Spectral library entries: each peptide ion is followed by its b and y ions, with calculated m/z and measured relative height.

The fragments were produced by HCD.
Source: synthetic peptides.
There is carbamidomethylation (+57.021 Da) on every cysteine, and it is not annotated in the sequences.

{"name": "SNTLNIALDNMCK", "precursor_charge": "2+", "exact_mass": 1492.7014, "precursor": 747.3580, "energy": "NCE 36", "peak_list": [[147.113, 9.0, "y1"], [202.082, 100.0, "b2"], [303.130, 74.0, "b3"], [307.143, 83.0, "y2"], [416.214, 7.0, "b4"], [438.184, 34.0, "y3"], [530.257, 6.0, "b5"], [552.227, 53.0, "y4"], [667.254, 49.0, "y5"], [780.338, 51.0, "y6"], [851.375, 95.0, "y7"], [964.459, 28.0, "y8"], [1078.502, 35.0, "y9"], [1191.586, 9.0, "y10"]]}

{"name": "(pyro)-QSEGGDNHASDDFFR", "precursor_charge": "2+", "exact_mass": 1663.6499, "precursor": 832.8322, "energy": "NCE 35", "peak_list": [[175.119, 42.0, "y1"], [199.071, 6.0, "b2"], [322.187, 12.0, "y2"], [328.114, 7.0, "b3"], [385.135, 12.0, "b4"], [442.157, 8.0, "b5"], [469.256, 76.0, "y3"], [497.723, 22.0, "y8++"], [554.744, 12.0, "y9++"], [557.184, 8.0, "b6"], [584.283, 49.0, "y4"], [612.257, 2.0, "y10++"], [640.768, 5.0, "y11++"], [669.279, 10.0, "y12++"], [699.310, 17.0, "y5"], [786.342, 83.0, "y6"], [808.286, 31.0, "b8"], [857.379, 100.0, "y7"], [879.323, 10.0, "b9"], [966.355, 4.0, "b10"], [994.438, 29.0, "y8"], [1081.382, 8.0, "b11"], [1108.481, 12.0, "y9"], [1196.409, 16.0, "b12"], [1337.551, 4.0, "y12"], [1343.477, 4.0, "b13"]]}

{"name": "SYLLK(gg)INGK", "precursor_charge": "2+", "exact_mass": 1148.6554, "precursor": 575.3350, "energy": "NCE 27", "peak_list": [[147.113, 35.0, "y1"], [204.134, 15.0, "y2"], [251.103, 83.0, "b2"], [318.177, 21.0, "y3"], [364.187, 62.0, "b3"], [393.745, 12.0, "y6++"], [431.261, 32.0, "y4"], [450.287, 60.0, "y7++"], [477.271, 11.0, "b4"], [531.819, 9.0, "y8++"], [673.399, 82.0, "y5"], [719.409, 12.0, "b5"], [786.483, 100.0, "y6"], [832.493, 7.0, "b6"], [899.567, 97.0, "y7"]]}

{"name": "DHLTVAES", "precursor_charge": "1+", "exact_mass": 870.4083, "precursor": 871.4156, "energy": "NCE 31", "peak_list": [[253.093, 100.0, "b2"], [366.177, 83.0, "b3"], [467.225, 50.0, "b4"], [566.293, 27.0, "b5"], [637.330, 27.0, "b6"], [766.373, 19.0, "b7"]]}

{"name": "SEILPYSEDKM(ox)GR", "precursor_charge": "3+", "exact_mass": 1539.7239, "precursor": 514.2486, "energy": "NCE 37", "peak_list": [[175.119, 20.0, "y1"], [190.092, 3.0, "y3++"], [217.082, 100.0, "b2"], [232.140, 5.0, "y2"], [254.139, 1.0, "y4++"], [311.652, 1.0, "y5++"], [330.166, 19.0, "b3"], [379.176, 6.0, "y3"], [419.690, 15.0, "y7++"], [501.221, 24.0, "y8++"], [507.271, 14.0, "y4"], [549.748, 90.0, "y9++"], [606.290, 11.0, "y10++"], [622.298, 11.0, "y5"], [751.340, 11.0, "y6"], [838.372, 52.0, "y7"], [919.441, 2.0, "b8"], [1001.436, 24.0, "y8"], [1034.468, 25.0, "b9"], [1098.488, 15.0, "y9"]]}

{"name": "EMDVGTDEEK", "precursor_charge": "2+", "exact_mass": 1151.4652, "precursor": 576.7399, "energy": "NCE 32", "peak_list": [[147.113, 4.0, "y1"], [261.090, 4.0, "b2"], [276.155, 9.0, "y2"], [376.117, 7.0, "b3"], [405.198, 5.0, "y3"], [520.225, 9.0, "y4"], [621.273, 11.0, "y5"], [678.294, 100.0, "y6"], [777.362, 19.0, "y7"], [892.389, 38.0, "y8"], [1023.430, 2.0, "y9"]]}

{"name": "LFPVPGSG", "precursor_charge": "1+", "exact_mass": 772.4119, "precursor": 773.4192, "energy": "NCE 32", "peak_list": [[163.071, 2.0, "y2"], [220.093, 2.0, "y3"], [261.160, 23.0, "b2"], [317.146, 100.0, "y4"], [358.213, 19.0, "b3"], [416.214, 2.0, "y5"], [457.281, 3.0, "b4"], [513.267, 8.0, "y6"], [660.335, 4.0, "y7"]]}

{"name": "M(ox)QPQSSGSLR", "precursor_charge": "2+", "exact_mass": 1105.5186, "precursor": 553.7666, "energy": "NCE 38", "peak_list": [[175.119, 11.0, "y1"], [276.101, 16.0, "b2"], [416.220, 11.0, "y8++"], [432.257, 8.0, "y4"], [519.289, 9.0, "y5"], [606.321, 22.0, "y6"], [734.379, 8.0, "y7"], [831.432, 100.0, "y8"], [959.490, 2.0, "y9"]]}